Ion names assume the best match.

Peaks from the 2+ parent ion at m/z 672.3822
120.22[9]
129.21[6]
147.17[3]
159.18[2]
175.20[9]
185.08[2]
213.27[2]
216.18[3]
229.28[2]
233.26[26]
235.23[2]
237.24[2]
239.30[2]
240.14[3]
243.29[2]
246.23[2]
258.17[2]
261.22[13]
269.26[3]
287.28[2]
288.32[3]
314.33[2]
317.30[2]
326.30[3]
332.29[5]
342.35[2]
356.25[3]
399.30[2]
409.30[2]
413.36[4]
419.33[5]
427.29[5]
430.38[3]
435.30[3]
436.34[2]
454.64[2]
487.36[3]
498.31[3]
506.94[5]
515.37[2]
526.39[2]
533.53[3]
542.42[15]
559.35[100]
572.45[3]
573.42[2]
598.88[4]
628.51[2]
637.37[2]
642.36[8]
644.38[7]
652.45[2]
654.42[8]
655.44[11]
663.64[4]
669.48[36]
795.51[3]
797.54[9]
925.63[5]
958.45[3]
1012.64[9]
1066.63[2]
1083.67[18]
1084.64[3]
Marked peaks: 175.20 (y1 +R) | 288.32 (y2 +I) | 435.30 (y3 +F) | 572.45 (y4 +H) | 669.48 (y5 +P) | 797.54 (y6 +K) | 399.30 (y6 2+) | 925.63 (y7 +Q) | 1012.64 (y8 +S) | 506.94 (y8 2+) | 1083.67 (y9 +A) | 542.42 (y9 2+) | 598.88 (y10 2+ +I) | 261.22 (b2 +FI) | 332.29 (b3 +A) | 419.33 (b4 +S) | 652.45 (y5-NH3) | 1066.63 (y9-NH3) | 243.29 (b2-H2O) | 314.33 (b3-H2O) | 233.26 (a2) | 663.64 (parent-H2O 2+) | 1084.64 (y9 isotope)
Possible sequences:
* FIASQKPHFIR [99%]
Error: -0.8 ppm | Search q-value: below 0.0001 | Measured neutral mass: 1342.750 Da

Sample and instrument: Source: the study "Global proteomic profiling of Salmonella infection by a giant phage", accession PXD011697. Experimental condition: organism: Salmonella enterica serovar Typhimurium; material: cells; medium: M9CA medium with glucose. Protein digestion was performed with trypsin. Spectra were acquired on Orbitrap Fusion Lumos. Low-resolution MS/MS; allow 0.5 m/z on fragment masses.